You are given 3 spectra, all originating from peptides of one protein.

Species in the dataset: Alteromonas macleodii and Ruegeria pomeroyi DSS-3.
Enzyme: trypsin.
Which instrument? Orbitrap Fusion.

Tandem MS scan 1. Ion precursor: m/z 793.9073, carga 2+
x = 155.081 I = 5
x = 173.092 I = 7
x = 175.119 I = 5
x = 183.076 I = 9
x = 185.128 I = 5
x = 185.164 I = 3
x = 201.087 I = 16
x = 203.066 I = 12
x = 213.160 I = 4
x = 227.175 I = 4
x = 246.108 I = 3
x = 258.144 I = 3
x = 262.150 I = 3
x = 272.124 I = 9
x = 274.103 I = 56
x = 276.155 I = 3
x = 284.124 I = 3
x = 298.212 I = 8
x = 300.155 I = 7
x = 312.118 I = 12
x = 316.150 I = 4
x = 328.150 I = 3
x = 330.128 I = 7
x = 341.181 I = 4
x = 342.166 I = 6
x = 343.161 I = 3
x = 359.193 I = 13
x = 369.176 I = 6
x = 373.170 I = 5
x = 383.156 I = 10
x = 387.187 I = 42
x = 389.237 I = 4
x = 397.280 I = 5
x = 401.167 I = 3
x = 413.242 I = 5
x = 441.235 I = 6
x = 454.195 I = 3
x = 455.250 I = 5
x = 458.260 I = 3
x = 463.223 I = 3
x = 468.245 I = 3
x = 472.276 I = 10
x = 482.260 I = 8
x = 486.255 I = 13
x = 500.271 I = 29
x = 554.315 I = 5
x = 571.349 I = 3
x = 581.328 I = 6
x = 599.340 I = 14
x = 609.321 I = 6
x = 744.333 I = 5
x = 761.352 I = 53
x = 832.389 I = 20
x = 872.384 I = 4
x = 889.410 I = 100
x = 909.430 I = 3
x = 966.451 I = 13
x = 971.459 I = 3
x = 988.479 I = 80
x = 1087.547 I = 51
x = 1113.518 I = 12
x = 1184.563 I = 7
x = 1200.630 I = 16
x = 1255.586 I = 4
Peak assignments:
- y1, 175.12
- internal-AL, 185.13
- internal-LV-28, 185.16
- b2, 203.07
- internal-LV, 213.16
- internal-LL, 227.18
- a3, 246.11
- y2, 262.15
- b3, 274.10
- internal-ALL, 298.21
- internal-DAL, 300.16
- a4, 359.19
- b4-18, 369.18
- b4, 387.19
- internal-ALLV, 397.28
- internal-DALL, 413.24
- y4, 463.22
- a5, 472.28
- b5-18, 482.26
- b5, 500.27
- b6-18, 581.33
- b6, 599.34
- y7-17, 744.33
- y7, 761.35
- y8, 832.39
- y9-17, 872.38
- y9, 889.41
- y10-17, 971.46
- y10, 988.48
- y11, 1087.55
- y12, 1200.63
Possible peptides: {"SDALLVVGAPNSSNSR": 0.99}
Further peaks fit a co-eluting peptide: EAEAAFGNGEGYLEK, 2+, precursor 792.86. Ions: b2 201.09, y2 276.16, b3 330.13, y3 389.24, b4 401.17, y5 609.32, y8 909.43, y9 966.45, y10 1113.52, y11 1184.56, y12 1255.59

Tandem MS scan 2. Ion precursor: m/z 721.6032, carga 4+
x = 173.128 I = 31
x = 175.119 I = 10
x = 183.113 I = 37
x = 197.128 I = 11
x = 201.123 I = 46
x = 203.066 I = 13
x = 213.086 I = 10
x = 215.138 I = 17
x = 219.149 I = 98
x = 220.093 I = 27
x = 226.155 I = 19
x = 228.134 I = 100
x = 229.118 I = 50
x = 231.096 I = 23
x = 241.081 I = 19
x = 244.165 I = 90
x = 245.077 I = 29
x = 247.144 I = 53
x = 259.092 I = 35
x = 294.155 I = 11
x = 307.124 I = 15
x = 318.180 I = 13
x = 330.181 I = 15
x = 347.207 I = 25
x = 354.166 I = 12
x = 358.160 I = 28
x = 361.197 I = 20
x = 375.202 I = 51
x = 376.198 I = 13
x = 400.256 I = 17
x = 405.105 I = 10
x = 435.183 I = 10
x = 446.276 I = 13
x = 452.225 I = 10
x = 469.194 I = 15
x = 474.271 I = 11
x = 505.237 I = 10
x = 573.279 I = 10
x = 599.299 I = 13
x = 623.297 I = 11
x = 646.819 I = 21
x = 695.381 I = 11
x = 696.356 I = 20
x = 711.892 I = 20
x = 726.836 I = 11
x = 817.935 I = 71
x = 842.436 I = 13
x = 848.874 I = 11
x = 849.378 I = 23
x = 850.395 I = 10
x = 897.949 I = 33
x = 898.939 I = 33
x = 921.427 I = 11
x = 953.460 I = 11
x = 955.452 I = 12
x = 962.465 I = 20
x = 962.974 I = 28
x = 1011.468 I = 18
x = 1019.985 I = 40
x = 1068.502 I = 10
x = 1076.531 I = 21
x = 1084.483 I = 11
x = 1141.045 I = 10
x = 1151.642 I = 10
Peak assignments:
- y2-18, 226.16
- b3, 228.13
- y2, 244.17
- internal-HGV, 294.16
- internal-AVF, 318.18
- a4, 347.21
- internal-VEE, 358.16
- b4, 375.20
- y4, 400.26
- internal-DEC[+57.0215], 405.11
- a5, 446.28
- b5, 474.27
- y7, 695.38
- y13^2+, 711.89
- y15^2+, 817.94
- y16^2+, 897.95
- y17-18^2+, 953.46
- y17^2+, 962.47
- y17^2+ 13C, 962.97
- y18-17^2+, 1011.47
- y18^2+, 1019.99
- y19^2+, 1076.53
- y20^2+, 1141.05
- y11, 1151.64
Possible peptides: {"GAVFVEELDEC[+57.0215]PDDRPVIFSAHGVPK": 0.99}

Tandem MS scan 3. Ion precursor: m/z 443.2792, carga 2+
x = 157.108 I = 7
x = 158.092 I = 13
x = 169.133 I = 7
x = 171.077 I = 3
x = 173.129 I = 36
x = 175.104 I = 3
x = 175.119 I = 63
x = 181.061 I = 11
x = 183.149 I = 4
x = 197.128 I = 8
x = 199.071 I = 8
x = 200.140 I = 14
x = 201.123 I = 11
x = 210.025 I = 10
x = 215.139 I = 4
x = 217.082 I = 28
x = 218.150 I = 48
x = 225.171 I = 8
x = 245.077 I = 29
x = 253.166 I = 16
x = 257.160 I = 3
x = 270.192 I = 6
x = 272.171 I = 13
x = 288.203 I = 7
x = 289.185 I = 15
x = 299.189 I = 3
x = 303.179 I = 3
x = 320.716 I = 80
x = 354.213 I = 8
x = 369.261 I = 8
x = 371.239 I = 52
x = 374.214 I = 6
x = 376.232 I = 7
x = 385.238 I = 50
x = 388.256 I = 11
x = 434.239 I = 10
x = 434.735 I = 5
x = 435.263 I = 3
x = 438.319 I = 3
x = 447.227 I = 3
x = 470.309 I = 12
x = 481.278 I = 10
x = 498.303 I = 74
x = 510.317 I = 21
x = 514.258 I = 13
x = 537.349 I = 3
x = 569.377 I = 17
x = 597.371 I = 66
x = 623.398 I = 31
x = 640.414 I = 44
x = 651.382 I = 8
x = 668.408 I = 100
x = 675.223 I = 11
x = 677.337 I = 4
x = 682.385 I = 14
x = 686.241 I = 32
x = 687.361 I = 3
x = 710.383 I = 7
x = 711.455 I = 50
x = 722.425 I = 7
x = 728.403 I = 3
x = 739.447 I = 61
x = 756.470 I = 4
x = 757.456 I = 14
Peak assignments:
- y2-18, 200.14
- y2-17, 201.12
- y2, 218.15
- b2-17, 253.17
- b2, 270.19
- y3, 289.19
- b5^2+, 299.19
- b3, 369.26
- y4, 388.26
- a4, 470.31
- b4-17, 481.28
- b4, 498.30
- a5, 569.38
- b5, 597.37
- a6, 640.41
- b6-17, 651.38
- b6, 668.41
- a7, 711.46
- b7-17, 722.43
- b7, 739.45
Possible peptides: {"RLVEVAAK": 0.99}

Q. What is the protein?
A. 4-hydroxy-3-methylbut-2-enyl diphosphate reductase (ispH, Q5LNJ7, Ruegeria pomeroyi).

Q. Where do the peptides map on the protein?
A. GAVFVEELDECPDDRPVIFSAHGVPK (58-83), SDALLVVGAPNSSNSR (217-232), RLVEVAAK (233-240).

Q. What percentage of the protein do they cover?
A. The sequence coverage is 50 of 316 residues, equal to 16%.